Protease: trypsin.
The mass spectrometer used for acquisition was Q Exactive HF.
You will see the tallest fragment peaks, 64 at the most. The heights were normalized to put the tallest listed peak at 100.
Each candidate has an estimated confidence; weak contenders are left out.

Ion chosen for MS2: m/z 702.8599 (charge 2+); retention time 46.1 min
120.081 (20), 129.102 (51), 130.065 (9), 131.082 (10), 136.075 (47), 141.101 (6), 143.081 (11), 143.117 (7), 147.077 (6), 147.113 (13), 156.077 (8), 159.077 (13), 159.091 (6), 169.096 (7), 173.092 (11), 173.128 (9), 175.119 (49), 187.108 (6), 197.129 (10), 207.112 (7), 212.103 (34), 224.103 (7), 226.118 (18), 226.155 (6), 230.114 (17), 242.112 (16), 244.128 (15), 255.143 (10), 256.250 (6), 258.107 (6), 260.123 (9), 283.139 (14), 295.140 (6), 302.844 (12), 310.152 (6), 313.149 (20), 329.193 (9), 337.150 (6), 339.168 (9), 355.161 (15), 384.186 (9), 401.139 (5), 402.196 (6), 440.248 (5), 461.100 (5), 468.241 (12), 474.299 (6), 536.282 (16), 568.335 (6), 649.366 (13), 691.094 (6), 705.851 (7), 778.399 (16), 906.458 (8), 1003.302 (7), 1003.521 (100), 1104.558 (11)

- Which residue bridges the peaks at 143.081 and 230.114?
  Difference 87.033, in line with serine (S) (residue mass 87.032).

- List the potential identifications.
  AASATPQEIFVDR - 99%

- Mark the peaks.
  immonium F = 120.08, int AS-CO = 131.08, b2 = 143.08, int AS = 159.08, int AT = 173.09, y1 = 175.12, b3-H2O = 212.10, int PQ = 226.12, b3 = 230.11, int SAT-H2O = 242.11, int QE = 258.11, int SAT = 260.12, b4-H2O = 283.14, int PQE-H2O = 337.15, int PQE = 355.16, b5-H2O = 384.19, b5 = 402.20, int PQEI = 468.24, y4 = 536.28, y5 = 649.37, y6 = 778.40, y7 = 906.46, y8 = 1003.52, y9 = 1104.56

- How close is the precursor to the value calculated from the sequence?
  The error is +0.5 ppm, given a calculated m/z of 702.8595.